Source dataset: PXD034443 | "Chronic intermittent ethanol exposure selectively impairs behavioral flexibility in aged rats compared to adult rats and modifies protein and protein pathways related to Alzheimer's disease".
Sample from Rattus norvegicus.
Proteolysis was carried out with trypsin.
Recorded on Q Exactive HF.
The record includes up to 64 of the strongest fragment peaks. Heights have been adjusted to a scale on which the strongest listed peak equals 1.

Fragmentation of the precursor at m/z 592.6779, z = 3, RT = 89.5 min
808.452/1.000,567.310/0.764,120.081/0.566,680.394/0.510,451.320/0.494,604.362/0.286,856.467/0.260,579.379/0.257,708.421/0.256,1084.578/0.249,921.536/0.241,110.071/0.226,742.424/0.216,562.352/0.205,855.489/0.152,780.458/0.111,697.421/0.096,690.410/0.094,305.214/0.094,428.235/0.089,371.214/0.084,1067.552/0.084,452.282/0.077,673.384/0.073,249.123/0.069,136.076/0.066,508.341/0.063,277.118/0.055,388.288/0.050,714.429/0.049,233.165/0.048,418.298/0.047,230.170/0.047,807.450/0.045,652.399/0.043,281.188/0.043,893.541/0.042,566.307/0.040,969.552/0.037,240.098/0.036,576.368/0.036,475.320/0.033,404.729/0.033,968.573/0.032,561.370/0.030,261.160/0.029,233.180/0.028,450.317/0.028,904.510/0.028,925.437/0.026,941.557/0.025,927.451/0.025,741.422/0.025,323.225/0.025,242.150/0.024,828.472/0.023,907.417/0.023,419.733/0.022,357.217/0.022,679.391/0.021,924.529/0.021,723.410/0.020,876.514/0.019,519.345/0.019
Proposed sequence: (tmtpro)-FDLQLFEQK(tmtpro)
Probability correct: 0.99
Chemical formula: C71[13C]14H132N14[15N]4O22 | Precursor error: +0.2 ppm | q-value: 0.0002 | Source protein: Intersectin 2 (Itsn2, A0A8I6A8K6) | Location: 1705-1713 | Neutral mass: 1775.012 Da | Order not shown by the fragments: none
Peak assignments:
m/z 451.320: y1
m/z 579.379: y2
m/z 708.421: y3
m/z 855.489: y4
m/z 968.573: y5
m/z 452.282: b1
m/z 567.310: b2
m/z 680.394: b3
m/z 808.452: b4
m/z 921.536: b5
m/z 561.370: y2-18
m/z 562.352: y2-17
m/z 690.410: y3-18
m/z 419.733: y4-17(2+)
m/z 904.510: b5-17
m/z 652.399: a3
m/z 780.458: a4
m/z 893.541: a5
m/z 233.165: internal-LF-28
m/z 242.150: internal-LQ
m/z 249.123: internal-FE-28
m/z 261.160: internal-LF
m/z 277.118: internal-FE
m/z 120.081: imm. F
m/z 305.214: intact tag